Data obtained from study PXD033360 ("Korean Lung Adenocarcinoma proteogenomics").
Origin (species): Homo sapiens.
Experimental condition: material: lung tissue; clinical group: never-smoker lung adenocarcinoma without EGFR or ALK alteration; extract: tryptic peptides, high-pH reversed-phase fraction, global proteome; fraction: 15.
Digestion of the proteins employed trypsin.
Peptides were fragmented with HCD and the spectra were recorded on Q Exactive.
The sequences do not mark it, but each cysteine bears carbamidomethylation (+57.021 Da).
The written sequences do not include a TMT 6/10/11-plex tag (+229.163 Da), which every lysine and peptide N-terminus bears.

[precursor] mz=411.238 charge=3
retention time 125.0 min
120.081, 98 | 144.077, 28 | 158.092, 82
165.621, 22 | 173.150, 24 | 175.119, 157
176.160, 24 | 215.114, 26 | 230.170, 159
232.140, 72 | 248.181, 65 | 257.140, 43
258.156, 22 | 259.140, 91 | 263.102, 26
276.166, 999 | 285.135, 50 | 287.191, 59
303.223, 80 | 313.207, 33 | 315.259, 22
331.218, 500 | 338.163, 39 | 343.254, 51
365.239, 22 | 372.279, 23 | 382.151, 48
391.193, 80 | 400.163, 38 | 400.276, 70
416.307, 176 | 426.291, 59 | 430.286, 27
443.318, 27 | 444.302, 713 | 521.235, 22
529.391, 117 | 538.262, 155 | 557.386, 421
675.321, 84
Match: TLLHFDTR
Probability correct: 99%
PTMs: only the fixed ones
Calculated mass: 1230.6924 Da
Intensity explained: 87%
From protein: Vacuolar protein sorting-associated protein 8 homolog (VPS8, Q8N3P4)
Residues: 779-786
Measured neutral mass: 1230.692 Da
Marked peaks: y1 = 175.119; y2 = 276.166; y3 = 391.193; y4 = 538.262; y5 = 675.321; y5^2+ = 338.163; b1 = 331.218; b2 = 444.302; b3 = 557.386; y1-NH3 = 158.092; y2-H2O = 258.156; y2-NH3 = 259.140; y4-NH3 = 521.235; b2-H2O = 426.291; a1 = 303.223; a2 = 416.307; a3 = 529.391; int HF-CO = 257.140; int FD = 263.102; int HF = 285.135; int HFD = 400.163; imm. F = 120.081; whole tag = 230.170